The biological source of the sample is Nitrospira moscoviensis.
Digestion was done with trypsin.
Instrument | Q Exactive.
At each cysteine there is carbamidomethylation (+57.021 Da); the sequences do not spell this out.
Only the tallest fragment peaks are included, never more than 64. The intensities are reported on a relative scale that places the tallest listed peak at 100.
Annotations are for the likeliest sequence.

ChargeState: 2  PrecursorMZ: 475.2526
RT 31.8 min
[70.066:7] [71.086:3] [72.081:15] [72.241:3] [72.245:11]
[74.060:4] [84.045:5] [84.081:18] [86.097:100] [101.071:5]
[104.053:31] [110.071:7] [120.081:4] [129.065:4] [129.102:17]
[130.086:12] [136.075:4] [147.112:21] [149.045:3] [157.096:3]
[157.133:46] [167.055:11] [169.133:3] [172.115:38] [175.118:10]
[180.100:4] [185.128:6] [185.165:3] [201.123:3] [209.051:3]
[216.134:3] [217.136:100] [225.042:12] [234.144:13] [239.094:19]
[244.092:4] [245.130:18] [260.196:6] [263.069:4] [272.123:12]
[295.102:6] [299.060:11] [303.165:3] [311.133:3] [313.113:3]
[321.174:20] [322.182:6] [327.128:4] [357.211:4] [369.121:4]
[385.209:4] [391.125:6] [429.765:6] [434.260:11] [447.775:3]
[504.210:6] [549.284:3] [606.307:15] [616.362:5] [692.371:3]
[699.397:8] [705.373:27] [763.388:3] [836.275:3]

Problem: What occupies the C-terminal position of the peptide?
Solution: Lysine (K).

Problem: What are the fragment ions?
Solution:
m/z 72.081: Imm-V
m/z 84.081: Imm-K-NH3
m/z 86.097: Imm-L/I
m/z 104.053: Imm-M
m/z 129.102: y1-H2O
m/z 130.086: y1-NH3
m/z 147.112: y1
m/z 157.096: internal-VG
m/z 201.123: internal-IS
m/z 216.134: y2-H2O
m/z 217.136: a2
m/z 234.144: y2
m/z 245.130: b2
m/z 272.123: internal-VGD
m/z 303.165: y3-H2O
m/z 321.174: y3
m/z 385.209: internal-IVGD
m/z 434.260: y4
m/z 549.284: y5
m/z 606.307: y6
m/z 705.373: y7

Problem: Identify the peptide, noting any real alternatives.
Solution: MIVGDISSK (0.99)